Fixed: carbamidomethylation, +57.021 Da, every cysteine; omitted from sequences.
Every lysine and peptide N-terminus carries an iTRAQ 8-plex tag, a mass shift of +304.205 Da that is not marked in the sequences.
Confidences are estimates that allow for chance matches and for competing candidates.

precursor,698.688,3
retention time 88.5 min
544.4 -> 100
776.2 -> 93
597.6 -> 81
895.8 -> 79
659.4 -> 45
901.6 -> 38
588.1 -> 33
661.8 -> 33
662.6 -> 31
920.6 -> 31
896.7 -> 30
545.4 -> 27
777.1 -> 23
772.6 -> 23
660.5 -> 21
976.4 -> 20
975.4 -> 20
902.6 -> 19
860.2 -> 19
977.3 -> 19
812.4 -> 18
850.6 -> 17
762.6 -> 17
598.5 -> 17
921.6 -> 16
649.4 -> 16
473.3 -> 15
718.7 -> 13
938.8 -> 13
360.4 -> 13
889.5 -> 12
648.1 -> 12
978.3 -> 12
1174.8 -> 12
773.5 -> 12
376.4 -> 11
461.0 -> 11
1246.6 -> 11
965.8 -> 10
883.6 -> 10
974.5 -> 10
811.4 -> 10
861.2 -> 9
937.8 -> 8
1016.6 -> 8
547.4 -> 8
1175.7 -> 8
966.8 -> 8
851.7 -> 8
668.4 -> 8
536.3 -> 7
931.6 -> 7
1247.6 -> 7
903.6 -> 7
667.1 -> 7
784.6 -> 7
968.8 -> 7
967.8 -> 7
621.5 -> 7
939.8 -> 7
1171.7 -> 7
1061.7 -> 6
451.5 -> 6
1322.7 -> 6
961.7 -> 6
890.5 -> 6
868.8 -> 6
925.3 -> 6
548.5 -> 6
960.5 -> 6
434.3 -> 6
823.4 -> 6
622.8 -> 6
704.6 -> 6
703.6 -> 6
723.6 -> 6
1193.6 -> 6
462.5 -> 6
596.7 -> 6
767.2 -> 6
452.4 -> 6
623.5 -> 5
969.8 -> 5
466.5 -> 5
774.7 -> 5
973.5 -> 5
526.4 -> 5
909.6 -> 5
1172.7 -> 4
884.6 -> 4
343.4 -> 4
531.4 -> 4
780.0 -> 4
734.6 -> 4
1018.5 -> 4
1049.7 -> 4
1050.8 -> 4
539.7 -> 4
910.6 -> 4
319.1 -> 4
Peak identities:
y4 360.4
y5 +I 473.3
y6 +A 544.4
y7 +D 659.4
y8 +I 772.6
y9 +E 901.6
y9(2+) 451.5
y13(2+) 723.6
y15(2+) +CL 860.2
b1 +A 376.4
b2 +C 536.3
b3 +L 649.4
b4 +I 762.6
b5 +F 909.6
b7 +FD(+21.98) 1193.6
b7(2+) 597.6
b8(2+) +E 661.8
b9(2+) +I 718.7
b10(2+) +D 776.2
y6-H2O 526.4
y9-H2O 883.6
a3 621.5
y6 M+1 545.4
y7 M+1 660.5
y8 M+1 773.5
y9-H2O M+1 884.6
y9 M+1 902.6
Match: ACLIFFDEIDAIGGAR with a sodium ion in place of a proton (+21.982 Da) (unlocalised) [0.90]

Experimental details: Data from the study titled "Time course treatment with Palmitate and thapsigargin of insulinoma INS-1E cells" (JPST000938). In terms of species, the sample is from Rattus rattus. Sample conditions: material: INS-1E insulinoma cells; strain: INS-1E. Digestion protease: trypsin. Instrument: LTQ Orbitrap Velos; fragmentation: CID. MS2 resolution: low (0.5 m/z tolerance).